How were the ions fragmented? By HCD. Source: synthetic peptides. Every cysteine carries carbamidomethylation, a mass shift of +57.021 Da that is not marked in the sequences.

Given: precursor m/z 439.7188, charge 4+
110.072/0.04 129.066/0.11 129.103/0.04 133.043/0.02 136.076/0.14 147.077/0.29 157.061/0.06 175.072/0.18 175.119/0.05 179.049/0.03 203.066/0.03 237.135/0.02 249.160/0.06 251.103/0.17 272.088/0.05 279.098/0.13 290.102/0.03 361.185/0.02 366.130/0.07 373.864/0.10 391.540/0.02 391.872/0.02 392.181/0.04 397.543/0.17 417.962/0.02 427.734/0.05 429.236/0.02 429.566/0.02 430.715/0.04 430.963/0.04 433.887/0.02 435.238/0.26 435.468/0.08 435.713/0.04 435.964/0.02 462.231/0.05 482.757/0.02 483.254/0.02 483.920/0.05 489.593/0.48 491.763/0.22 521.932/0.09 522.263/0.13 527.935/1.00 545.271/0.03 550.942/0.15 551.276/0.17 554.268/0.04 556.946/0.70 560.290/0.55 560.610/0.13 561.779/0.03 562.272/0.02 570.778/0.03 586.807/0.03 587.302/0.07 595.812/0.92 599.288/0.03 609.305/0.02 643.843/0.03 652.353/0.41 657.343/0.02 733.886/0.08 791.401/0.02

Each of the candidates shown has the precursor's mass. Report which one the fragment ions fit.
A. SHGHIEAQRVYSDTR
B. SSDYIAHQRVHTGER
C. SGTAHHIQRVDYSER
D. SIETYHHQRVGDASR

Selected: B, SSDYIAHQRVHTGER. The counts of b and y ions that match are 2 for A, 19 for B, 3 for C and 2 for D.

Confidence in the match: 99%
Explained peaks: imm(H) 110.07; imm(Y) 136.08; a2 147.08; b2-H2O 157.06; b2 175.07; y1 175.12; internal SD 203.07; internal VH 237.14; internal DY-CO 251.10; b3-H2O 272.09; internal DY 279.10; b3 290.10; y3 361.19; internal SDY 366.13; y9+++ 373.86; internal DYI 392.18; y10+++ 397.54; y14++++ 417.96; y7++ 427.73; y11+++ 435.24; y4 462.23; y8-H2O++ 482.76; y8-NH3++ 483.25; y12+++ 489.59; y8++ 491.76; y13+++ 527.94; y14+++ 556.95; y9++ 560.29; b10-NH3++ 570.78; y10-H2O++ 586.81; y10-NH3++ 587.30; y10++ 595.81; y5 599.29; y11-NH3++ 643.84; y11++ 652.35; y12++ 733.89; y13++ 791.40